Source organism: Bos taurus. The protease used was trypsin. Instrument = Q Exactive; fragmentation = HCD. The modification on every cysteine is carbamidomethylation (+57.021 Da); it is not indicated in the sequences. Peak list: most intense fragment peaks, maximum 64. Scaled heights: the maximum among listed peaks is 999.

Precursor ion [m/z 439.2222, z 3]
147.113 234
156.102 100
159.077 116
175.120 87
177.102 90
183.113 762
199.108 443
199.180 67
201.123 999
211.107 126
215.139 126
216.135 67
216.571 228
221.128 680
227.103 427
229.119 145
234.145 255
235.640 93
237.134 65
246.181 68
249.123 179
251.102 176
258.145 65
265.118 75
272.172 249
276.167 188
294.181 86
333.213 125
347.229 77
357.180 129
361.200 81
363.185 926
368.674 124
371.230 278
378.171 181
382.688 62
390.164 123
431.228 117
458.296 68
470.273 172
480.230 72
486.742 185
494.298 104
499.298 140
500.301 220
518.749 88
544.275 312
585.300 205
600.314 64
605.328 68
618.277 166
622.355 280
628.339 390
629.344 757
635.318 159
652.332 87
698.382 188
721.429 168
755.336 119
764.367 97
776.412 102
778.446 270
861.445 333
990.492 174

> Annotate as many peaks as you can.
{"147.11": "y1 +K", "234.15": "y2 +S", "333.21": "y3 +V", "470.27": "y4 +H", "235.64": "y4(2+)", "585.30": "y5 +D", "698.38": "y6 +L", "861.45": "y7 +Y", "431.23": "y7(2+)", "990.49": "y8 +E", "544.28": "y9(2+) +P", "363.19": "y9(3+)", "229.12": "b2 +EV", "618.28": "b5 +PEY", "216.14": "y2-H2O", "486.74": "y8-H2O(2+)", "211.11": "b2-H2O", "201.12": "a2", "390.16": "int(PEY)", "755.34": "int(PEYLDH)"}

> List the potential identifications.
1. EVPEYLDHVSK [high, 99%]